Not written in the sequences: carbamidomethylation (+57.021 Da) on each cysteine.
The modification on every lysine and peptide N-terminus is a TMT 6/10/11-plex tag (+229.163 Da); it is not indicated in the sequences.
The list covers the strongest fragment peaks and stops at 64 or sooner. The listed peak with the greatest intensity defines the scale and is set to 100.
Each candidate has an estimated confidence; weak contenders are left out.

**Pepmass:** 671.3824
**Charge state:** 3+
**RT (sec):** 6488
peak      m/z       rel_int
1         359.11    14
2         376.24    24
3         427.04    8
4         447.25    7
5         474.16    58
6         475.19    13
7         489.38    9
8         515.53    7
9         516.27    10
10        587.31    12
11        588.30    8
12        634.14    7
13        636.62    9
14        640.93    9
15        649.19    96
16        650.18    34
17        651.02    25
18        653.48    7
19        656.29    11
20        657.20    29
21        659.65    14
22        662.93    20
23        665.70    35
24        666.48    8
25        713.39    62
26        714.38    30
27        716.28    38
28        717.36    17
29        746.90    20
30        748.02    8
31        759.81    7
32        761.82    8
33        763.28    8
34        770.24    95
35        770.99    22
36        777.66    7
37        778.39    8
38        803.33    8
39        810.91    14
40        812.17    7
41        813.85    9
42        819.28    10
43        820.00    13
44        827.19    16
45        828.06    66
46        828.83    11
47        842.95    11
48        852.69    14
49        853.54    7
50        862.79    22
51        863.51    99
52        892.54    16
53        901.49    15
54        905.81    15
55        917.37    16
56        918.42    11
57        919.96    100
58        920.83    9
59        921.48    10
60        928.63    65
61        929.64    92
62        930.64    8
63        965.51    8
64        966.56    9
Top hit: EDIESNLLRPTGVALR
Estimated confidence: near certain, 99%
Mods: only the fixed ones; Formula: C84[13C]4H151N24[15N]O28; Theoretical neutral mass: 2011.1265 Da; Precursor error: -0.6 ppm; Share of listed intensity explained: 41%; Cleavages seen: 7 of 15; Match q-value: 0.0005; Species: Homo sapiens; Precursor neutral mass: 2011.125 Da; Residues whose order the peaks leave open: E1-D2, L7-R9, P10-L15
Fragment assignments: 359.11 [y3 or b1] | 474.16 [b2] | 475.19 [b2 M+1] | 587.31 [b3] | 649.19 [y12++] | 665.70 [p-H2O+++] | 713.39 [y7] | 714.38 [y7 M+1] | 716.28 [b4] | 717.36 [b4 M+1] | 770.24 [y14++] | 803.33 [b5] | 917.37 [b6] | 918.42 [b6 M+1] | 919.96 [b15++] | 965.51 [y9-NH3]

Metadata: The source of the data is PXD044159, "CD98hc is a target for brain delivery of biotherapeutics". The origin of the sample is Homo sapiens. Brain capillaries lysed in DDM buffer, sonicated, reduced/alkylated, TCA-precipitated, LysC/trypsin digested, TMT 10-plex labelled, pooled, high-pH reversed-phase fractionated into 8 fractions; LC-MS2/MS3 on Orbitrap Fusion. Enzyme used for proteolysis: trypsin. Recorded with CID fragmentation (instrument: Orbitrap Fusion). Fragments were measured at unit resolution, so match them within 0.5 m/z.